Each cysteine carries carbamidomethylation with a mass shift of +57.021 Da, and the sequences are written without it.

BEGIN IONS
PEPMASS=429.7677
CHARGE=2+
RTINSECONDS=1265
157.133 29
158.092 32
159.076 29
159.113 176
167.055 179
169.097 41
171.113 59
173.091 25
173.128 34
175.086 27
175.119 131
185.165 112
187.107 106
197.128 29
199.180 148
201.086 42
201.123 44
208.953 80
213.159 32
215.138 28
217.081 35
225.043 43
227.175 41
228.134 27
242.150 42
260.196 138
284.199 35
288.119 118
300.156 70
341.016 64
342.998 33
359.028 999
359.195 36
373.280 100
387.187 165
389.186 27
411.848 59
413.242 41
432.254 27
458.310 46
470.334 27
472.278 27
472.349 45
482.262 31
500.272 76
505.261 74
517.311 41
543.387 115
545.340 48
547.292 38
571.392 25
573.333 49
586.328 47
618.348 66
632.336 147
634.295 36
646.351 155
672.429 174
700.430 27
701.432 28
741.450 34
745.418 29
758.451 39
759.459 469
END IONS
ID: VSEAVILK (firm)
Molecular formula: C39H71N9O12; Theoretical neutral mass: 857.5222 Da; Mass error: -1.6 ppm; Explained intensity: 35%; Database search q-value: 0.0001; Measured neutral mass: 857.521 Da; Residues whose order the peaks leave open: L7-K8
Ion assignments: 159.113: a2; 169.097: b2-H2O; 187.107: b2; 260.196: y2; 284.199: internal AVI; 288.119: internal SEA; 300.156: internal EAV; 359.195: a4; 373.280: y3; 387.187: b4; 413.242: internal EAVI; 472.349: y4; 543.387: y5; 672.429: y6; 741.450: y7-H2O; 759.459: y7

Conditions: The sample was taken from Nicotiana benthamiana. Conditions of this sample: material: leaf; treatment: biotin labelling; time: 2 h; extract: streptavidin enrichment of biotinylated proteins. The proteins had been digested by trypsin. Precursors were fragmented using HCD; instrument: Q Exactive.